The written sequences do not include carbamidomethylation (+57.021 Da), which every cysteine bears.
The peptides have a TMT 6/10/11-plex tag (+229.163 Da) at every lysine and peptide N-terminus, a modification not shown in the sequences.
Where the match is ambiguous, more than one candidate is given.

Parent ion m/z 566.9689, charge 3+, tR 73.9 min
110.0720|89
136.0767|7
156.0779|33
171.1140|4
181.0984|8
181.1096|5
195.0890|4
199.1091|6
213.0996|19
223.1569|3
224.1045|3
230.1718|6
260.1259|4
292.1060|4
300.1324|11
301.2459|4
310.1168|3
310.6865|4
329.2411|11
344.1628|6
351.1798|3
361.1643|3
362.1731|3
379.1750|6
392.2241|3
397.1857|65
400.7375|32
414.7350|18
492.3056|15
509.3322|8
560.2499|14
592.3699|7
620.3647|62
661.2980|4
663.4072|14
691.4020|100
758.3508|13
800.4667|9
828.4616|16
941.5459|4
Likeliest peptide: VYQAHIPTYPSGH
Est. probability: 99%
Modifications: only the fixed ones; Calculated mass: 1697.8728 Da; Error: +7.1 ppm; Backbone bonds with an ion: 12 of 12; From protein: Polyamine aminopropyltransferase (speE, B8FZG7); Observed mass: 1697.885 Da; Cleavage: one end was not made by the enzyme
Interpreted peaks: {"691.4020": "b4", "110.0720": "immonium H", "397.1857": "y4", "620.3647": "b3", "156.0779": "y1", "213.0996": "y2", "414.7350": "b5 2+", "828.4616": "b5", "492.3056": "b2", "663.4072": "a4", "560.2499": "y5", "758.3508": "y7", "329.2411": "b1", "300.1324": "y3", "800.4667": "a5", "181.0984": "internal PT-H2O", "592.3699": "a3", "136.0767": "immonium Y", "230.1718": "whole tag", "344.1628": "internal PTY-H2O", "199.1091": "internal PT", "379.1750": "y4-H2O", "171.1140": "internal PT-CO", "661.2980": "y6", "941.5459": "b6", "301.2459": "a1", "195.0890": "y2-H2O", "362.1731": "internal PTY"}

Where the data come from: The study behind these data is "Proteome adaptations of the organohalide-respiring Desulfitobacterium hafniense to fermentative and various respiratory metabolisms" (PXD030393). Taxonomy: Desulfitobacterium hafniense DCB-2. The proteins underwent trypsin digestion. How were the spectra acquired? On Orbitrap Fusion Lumos, using HCD.